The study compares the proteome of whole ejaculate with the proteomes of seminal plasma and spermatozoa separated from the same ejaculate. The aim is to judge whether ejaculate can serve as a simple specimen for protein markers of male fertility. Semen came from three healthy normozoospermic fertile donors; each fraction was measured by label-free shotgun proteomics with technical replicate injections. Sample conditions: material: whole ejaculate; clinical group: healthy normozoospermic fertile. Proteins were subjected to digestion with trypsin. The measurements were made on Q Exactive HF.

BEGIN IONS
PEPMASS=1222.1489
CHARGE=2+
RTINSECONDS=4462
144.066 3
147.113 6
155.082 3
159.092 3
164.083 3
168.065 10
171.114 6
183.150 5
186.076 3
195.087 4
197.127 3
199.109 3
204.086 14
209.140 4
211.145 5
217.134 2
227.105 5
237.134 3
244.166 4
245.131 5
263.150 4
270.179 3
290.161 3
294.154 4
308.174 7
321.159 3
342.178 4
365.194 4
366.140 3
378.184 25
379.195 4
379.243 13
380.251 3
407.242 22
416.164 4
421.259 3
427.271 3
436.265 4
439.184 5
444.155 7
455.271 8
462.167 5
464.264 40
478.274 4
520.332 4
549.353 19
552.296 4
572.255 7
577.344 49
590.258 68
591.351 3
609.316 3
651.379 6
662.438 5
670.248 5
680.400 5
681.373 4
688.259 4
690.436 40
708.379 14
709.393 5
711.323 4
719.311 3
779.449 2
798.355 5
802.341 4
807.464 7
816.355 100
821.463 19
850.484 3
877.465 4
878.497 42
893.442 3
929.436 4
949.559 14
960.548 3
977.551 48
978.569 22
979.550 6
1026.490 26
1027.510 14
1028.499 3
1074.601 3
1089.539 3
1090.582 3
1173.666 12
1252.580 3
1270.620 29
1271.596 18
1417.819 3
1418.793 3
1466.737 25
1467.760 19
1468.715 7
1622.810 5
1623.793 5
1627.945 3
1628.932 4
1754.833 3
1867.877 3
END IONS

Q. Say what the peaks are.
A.
m/z 147.113: y(1)
m/z 171.114: b(2)
m/z 183.150: int(PI-CO)
m/z 195.087: int(HG)
m/z 197.127: int(VP)
m/z 199.109: int(PE-CO)
m/z 209.140: int(VH-CO)
m/z 211.145: int(PI)
m/z 227.105: int(PE)
m/z 237.134: int(VH)
m/z 245.131: int(LM)
m/z 270.179: b(3)
m/z 294.154: int(VHG)
m/z 308.174: int(HGI)
m/z 321.159: y(2)
m/z 378.184: y(3)
m/z 379.243: a(4)
m/z 407.242: b(4)
m/z 421.259: int(HGIL)
m/z 436.265: a(5)
m/z 439.184: int(PEPD)
m/z 444.155: int(PDGC(+71.04))
m/z 464.264: b(5)
m/z 549.353: a(6)
m/z 572.255: y(5)-H2O
m/z 577.344: b(6)
m/z 590.258: y(5)
m/z 662.438: a(7)
m/z 670.248: int(PEPDGC(+71.04))
m/z 690.436: b(7)
m/z 709.393: b(14)²⁺
m/z 719.311: y(6)
m/z 798.355: y(7)-H2O
m/z 816.355: y(7)
m/z 821.463: b(8)
m/z 878.497: b(9)
m/z 929.436: y(8)
m/z 949.559: a(10)
m/z 977.551: b(10)
m/z 1026.490: y(9)
m/z 1074.601: b(11)
m/z 1173.666: b(12)
m/z 1252.580: y(11)-H2O
m/z 1270.620: y(11)
m/z 1417.819: b(14)
m/z 1466.737: y(13)
m/z 1622.810: y(15)
m/z 1627.945: b(16)

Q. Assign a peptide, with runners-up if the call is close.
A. AVVHGILMGVPVPFPIPEPDGC(+71.04)K - very likely

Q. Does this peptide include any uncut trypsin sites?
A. No missed cleavages.

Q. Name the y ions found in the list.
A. y1, y2, y3, y5, y6, y7, y8, y9, y11, y13 and y15.

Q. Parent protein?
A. NPC intracellular cholesterol transporter 2 (NPC2, P61916), residues 72 to 94.

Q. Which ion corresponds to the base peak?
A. mz=816.355; ion=y(7); description=the last 7 residues (PEPDGCK), charge 1+